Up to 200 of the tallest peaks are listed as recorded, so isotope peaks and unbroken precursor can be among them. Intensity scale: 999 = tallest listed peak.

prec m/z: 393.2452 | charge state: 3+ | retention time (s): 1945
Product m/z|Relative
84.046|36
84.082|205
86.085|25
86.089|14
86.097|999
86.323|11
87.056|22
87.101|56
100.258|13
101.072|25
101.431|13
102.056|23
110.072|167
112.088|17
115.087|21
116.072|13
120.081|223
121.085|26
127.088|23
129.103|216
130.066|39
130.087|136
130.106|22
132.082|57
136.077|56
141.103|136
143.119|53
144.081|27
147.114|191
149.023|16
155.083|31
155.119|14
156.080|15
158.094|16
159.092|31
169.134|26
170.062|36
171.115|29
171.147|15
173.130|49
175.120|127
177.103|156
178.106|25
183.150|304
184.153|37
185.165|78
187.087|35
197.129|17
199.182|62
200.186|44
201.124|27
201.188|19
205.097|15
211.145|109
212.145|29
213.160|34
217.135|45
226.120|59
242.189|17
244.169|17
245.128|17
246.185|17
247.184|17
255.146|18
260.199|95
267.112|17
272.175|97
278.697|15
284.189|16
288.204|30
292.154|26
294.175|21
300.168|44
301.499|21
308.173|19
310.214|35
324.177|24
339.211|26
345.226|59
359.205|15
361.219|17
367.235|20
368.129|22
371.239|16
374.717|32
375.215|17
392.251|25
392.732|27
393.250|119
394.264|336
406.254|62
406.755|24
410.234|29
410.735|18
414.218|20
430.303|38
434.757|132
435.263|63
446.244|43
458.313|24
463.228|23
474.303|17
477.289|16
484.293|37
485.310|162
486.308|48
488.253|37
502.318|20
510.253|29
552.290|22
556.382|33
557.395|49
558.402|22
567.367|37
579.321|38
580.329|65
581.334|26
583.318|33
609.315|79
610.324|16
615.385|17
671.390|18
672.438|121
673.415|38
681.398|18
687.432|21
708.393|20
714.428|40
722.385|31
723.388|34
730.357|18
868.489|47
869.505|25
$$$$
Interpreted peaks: y1 +K at 147.11; y2 +L at 260.20; y4 +AV at 430.30; y5 +H at 567.37; y5²⁺ at 284.19; y6 +F at 714.43; y7²⁺ +P at 406.25; y8 +G at 868.49; y8²⁺ at 434.76; y9²⁺ +V at 484.29; b2 +PI at 211.15; b3 +V at 310.21; b4 +G at 367.24; b7²⁺ +PFH at 374.72; b8²⁺ +A at 410.23; y1-H2O at 129.10; y1-NH3 at 130.09; y2-H2O at 242.19; a2 at 183.15; internal GP-CO at 127.09; internal AV-CO at 143.12; internal GP at 155.08; internal AV at 171.12; internal IV-CO at 185.17; internal IV at 213.16; internal PF-CO at 217.14; internal PF at 245.13; internal HAV at 308.17; immonium K-NH3 at 84.08; immonium L/I at 86.10; immonium H at 110.07; immonium F at 120.08; immonium L/I 13C at 87.10; immonium F 13C at 121.09; y1-H2O 13C at 130.11; a2 13C at 184.15; b7²⁺ 13C at 375.22; y7²⁺ 13C at 406.76; b8²⁺ 13C at 410.74; y8²⁺ 13C at 435.26
Peptide candidates: {"PIVGPFHAVLK": "99%"}
Error: +10.0 ppm; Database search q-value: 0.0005; Taxon: Homo sapiens; Residues the ladder does not order: P1-I2

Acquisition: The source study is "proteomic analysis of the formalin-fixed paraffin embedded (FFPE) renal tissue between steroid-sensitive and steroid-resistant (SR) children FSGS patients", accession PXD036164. The origin of the sample is Homo sapiens. Conditions of this sample: material: kidney biopsy, formalin-fixed paraffin-embedded; clinical group: focal segmental glomerulosclerosis (children). Protease used: trypsin. Fragmentation was carried out by HCD, with Q Exactive HF as the instrument.